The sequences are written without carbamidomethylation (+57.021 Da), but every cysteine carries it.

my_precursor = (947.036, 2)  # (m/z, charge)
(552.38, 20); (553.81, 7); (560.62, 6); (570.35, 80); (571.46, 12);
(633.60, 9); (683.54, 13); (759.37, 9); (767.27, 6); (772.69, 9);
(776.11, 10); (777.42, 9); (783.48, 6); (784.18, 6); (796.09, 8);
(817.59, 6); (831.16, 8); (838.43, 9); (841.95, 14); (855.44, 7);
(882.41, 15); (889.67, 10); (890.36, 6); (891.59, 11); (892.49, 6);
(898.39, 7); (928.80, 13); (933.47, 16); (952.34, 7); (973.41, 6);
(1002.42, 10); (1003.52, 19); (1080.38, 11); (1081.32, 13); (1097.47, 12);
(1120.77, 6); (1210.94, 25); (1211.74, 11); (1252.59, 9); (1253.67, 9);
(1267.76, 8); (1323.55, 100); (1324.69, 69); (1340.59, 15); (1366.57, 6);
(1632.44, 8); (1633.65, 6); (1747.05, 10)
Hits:
- IAAAMIELFHLLPPAASK [99%]
Mods: none
Molecular formula: C89H145N21O22S
Calculated mass: 1892.0594 Da
Share of listed intensity explained: 48%
Organism: Oryza sativa
Stretches of unproven order: I1-A4, M5-F9, A15-S17
Peak identities:
1323.55 → b12
570.35 → y6
1324.69 → b12 isotope
552.38 → y6-H2O
933.47 → y9
683.54 → y7
1097.47 → b10
1747.05 → b17
759.37 → b14(2+)
784.18 → y14(2+)

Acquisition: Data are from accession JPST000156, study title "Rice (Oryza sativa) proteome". The sample is from Oryza sativa. Sample conditions: material: undifferentiated cultured cells; extract: tryptic digest. Proteins were digested with trypsin. Instrument used: LTQ Orbitrap. Fragment masses are of low resolution, good to about 0.5 m/z.